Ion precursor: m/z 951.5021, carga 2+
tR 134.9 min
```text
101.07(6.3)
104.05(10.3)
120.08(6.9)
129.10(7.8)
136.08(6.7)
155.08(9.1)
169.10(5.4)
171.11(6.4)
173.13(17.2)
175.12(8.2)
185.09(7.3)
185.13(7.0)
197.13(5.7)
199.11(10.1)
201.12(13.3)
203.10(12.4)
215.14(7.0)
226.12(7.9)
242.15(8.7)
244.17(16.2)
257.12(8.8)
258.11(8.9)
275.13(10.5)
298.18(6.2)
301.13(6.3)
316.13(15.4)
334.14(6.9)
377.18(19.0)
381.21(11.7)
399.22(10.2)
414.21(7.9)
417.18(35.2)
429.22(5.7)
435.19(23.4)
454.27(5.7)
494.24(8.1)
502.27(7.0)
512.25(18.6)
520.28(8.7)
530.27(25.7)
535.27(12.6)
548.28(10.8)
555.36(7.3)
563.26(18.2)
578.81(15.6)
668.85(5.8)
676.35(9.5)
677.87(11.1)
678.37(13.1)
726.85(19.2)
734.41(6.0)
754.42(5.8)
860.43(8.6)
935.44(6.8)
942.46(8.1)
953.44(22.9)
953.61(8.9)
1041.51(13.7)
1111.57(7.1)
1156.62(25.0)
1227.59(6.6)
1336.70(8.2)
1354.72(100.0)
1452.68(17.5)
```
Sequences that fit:
1) TTMTLPTPATSGTSPTLPK (confidence 0.90)
Calculated mass: 1900.9816 Da; Precursor mass error: +4.2 ppm; Intensity explained: 52%; Bonds covered: 7 of 18; From protein: Mucin-6 (MUC6, Q6W4X9); Species: Homo sapiens; Neutral mass: 1900.990 Da; Order not shown by the fragments: P6-T7, P8-S14, P15-L17, P18-K19
Fragment assignments: 104.05 (immonium M), 129.10 (y1-H2O), 169.10 (internal PA), 171.11 (internal PT-CO), 185.09 (b2-H2O), 197.13 (internal TL-H2O), 199.11 (internal PT), 203.10 (b2), 215.14 (internal TL), 244.17 (y2), 316.13 (b3-H2O), 334.14 (b3), 399.22 (internal SPTL), 417.18 (b4-H2O), 435.19 (b4), 520.28 (a5), 530.27 (b5-H2O), 548.28 (b5), 555.36 (y5), 578.81 (y12^2), 677.87 (y14^2), 678.37 (y14^2+i), 734.41 (y15^2), 1156.62 (y12), 1336.70 (y14-H2O), 1354.72 (y14)

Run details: The material is from Homo sapiens. Recorded for this sample: material: breast tumour tissue (FFPE) spiked with super-SILAC mix. The protein sample was treated with trypsin for digestion. Peptide fragmentation: HCD.